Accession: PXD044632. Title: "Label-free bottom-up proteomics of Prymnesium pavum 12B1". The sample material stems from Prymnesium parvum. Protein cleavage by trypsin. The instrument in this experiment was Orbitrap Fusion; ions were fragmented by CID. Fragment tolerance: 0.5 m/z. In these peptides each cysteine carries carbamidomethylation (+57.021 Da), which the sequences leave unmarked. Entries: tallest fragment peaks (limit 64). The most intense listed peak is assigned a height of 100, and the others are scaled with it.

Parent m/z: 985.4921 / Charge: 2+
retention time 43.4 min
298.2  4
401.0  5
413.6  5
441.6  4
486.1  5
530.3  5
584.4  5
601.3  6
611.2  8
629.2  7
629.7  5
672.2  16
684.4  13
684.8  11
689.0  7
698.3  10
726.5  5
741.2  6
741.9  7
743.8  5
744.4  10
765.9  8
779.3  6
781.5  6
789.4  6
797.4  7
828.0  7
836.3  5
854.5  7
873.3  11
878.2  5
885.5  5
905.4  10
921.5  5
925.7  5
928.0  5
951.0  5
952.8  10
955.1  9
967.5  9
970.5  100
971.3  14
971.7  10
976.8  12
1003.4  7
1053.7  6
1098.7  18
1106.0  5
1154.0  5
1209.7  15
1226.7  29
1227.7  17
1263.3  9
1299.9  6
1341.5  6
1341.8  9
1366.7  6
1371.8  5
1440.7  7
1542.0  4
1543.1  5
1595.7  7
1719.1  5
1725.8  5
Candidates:
#1 VTDITVDQKPNSPAEEAR 0.99
Molecular formula: C82H136N24O32 | Monoisotopic mass: 1968.9752 Da | Explained intensity: 54% | Protein match: PPM-type phosphatase domain-containing protein (AB1Y20_010410, A0AB34IS29) | Residues: 212-229 | Residues whose order the peaks leave open: V1-T2, N11-S12, A14-E15, E16-R18
Assignments: 298.2 b3-H2O, 530.3 b5, 601.3 a6, 611.2 b6-H2O, 672.2 y6, 698.3 b13++, 726.5 b7-H2O, 744.4 b7, 828.0 y15++, 854.5 b8-H2O, 873.3 y8, 885.5 y16++, 970.5 y9, 976.8 precursor-H2O++, 1098.7 y10, 1209.7 y11-NH3, 1226.7 y11, 1227.7 y11 isotope, 1341.8 y12, 1440.7 y13, 1542.0 y14, 1543.1 y14 isotope, 1595.7 b15